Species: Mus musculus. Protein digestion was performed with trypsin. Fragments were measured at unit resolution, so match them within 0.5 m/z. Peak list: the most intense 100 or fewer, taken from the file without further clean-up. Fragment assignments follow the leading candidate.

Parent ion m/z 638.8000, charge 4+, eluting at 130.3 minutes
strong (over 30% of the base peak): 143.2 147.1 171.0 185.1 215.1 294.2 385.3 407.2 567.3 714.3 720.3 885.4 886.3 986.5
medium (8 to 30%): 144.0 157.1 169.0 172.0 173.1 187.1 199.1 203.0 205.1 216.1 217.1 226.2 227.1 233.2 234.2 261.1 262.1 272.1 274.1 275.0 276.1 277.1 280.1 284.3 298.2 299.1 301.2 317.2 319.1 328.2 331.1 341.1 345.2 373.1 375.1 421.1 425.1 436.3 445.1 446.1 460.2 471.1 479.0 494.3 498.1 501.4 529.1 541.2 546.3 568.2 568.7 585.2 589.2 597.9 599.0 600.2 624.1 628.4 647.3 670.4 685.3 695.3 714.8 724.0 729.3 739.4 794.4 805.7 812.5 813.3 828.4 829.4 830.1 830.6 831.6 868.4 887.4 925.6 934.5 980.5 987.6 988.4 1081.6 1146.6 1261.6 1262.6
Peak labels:
* 147.1 = y1 +K
* 294.2 = y2 +F
* 407.2 = y3 +L
* 567.3 = y4 +C[+57.0215]
* 714.3 = y5 +F
* 828.4 = y6 +N
* 885.4 = y7 +G
* 986.5 = y8 +T
* 1146.6 = y9 +C[+57.0215]
* 1261.6 = y10 +D
* 171.0 = b2 +AV
* 385.3 = b4 +LT
* 729.3 = b7 +SQE
* 277.1 = y2-NH3
* 868.4 = y7-NH3
* 143.2 = a2
* 284.3 = b3 or y4++
* 568.2 = y4 isotope
* 829.4 = y6 isotope
* 886.3 = y7 isotope
* 987.6 = y8 isotope
Call: AVLTSQETLFGGSDC[+57.0215]TGNFC[+57.0215]LFK
Est. probability: 0.99
PTMs: carbamidomethylation on C15 and carbamidomethylation on C20
Monoisotopic mass: 2551.1723 Da
Precursor error: -0.6 ppm
Matched intensity: 36%
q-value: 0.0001
Protein: Serotransferrin (Tf, Q921I1)
Taxon: Mus musculus
Precursor neutral mass: 2551.171 Da
Order not fixed by the main ion series: A1-V2, L3-T4, S5-E7, T8-S13